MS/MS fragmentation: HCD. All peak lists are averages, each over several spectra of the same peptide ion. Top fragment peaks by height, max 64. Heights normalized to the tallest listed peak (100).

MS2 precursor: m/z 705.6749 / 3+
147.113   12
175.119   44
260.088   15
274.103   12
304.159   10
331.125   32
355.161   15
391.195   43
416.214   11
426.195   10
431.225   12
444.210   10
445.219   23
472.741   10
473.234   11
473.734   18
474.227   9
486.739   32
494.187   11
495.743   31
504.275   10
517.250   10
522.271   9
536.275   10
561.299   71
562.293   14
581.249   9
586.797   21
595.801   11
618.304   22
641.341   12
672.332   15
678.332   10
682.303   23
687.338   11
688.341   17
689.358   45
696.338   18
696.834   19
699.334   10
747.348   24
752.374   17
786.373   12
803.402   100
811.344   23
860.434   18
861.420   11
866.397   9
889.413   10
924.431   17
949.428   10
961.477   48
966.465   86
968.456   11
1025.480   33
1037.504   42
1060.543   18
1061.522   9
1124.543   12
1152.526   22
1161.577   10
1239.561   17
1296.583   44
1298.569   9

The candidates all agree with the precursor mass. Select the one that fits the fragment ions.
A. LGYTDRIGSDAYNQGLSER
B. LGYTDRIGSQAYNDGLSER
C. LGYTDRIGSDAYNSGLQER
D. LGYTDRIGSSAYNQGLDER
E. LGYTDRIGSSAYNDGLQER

It is A, LGYTDRIGSDAYNQGLSER. Count the b and y ions that match: 12 for A, 8 for B, 9 for C, 7 for D and 7 for E.

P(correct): 99%
Fragment matches: 803.40 y7, 966.47 y8, 561.30 y5, 689.36 y6, 175.12 y1, 1296.58 y12, 391.20 y3, 1037.50 y9, 331.13 internal GSDA, 1152.53 y10, 696.83 y13-H2O²⁺ M+1, 473.73 b9-NH3²⁺, 696.34 y13-H2O²⁺, 1239.56 y11, 688.34 b6-H2O, 672.33 y6-NH3, 260.09 internal GSD, 562.29 y5 M+1, 786.37 y7-NH3, 274.10 internal SDA, 504.28 y4, 304.16 y2, 474.23 b9-NH3²⁺ M+1